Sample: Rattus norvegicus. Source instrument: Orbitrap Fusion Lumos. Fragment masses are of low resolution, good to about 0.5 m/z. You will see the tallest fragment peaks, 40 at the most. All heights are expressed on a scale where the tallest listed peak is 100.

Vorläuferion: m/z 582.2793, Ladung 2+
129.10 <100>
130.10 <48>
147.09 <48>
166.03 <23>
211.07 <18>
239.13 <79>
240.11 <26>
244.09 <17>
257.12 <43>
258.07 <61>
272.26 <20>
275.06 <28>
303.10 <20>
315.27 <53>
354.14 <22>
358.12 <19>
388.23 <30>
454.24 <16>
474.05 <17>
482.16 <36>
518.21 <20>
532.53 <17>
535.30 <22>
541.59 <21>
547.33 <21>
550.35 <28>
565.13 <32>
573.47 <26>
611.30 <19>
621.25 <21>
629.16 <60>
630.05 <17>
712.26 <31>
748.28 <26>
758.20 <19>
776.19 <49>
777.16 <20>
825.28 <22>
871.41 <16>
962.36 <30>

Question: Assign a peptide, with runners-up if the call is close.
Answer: HTDQM[Oxidation]FLQK
Confidence: 0.99

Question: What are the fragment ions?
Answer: y1 +K (147.09); y2 +Q (275.06); y3 +L (388.23); y4 +F (535.30); b2 +HT (239.13); b3 +D (354.14); b4 +Q (482.16); b5 +M[Oxidation] (629.16); b5²⁺ (315.27); b6 +F (776.19); y1-H2O (129.10); y2-H2O (257.12); b5-H2O (611.30); b6-H2O (758.20); b7-H2O (871.41); a2 (211.07); a6 (748.28); y7-H2O²⁺ or a4 (454.24); p-H2O²⁺ (573.47); b5 isotope (630.05); b6 isotope (777.16)

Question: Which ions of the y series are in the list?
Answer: y1, y2, y3 and y4.

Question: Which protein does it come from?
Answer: Protein phosphatase 1F (Ppm1f, Q9WVR7), residues 233 to 241.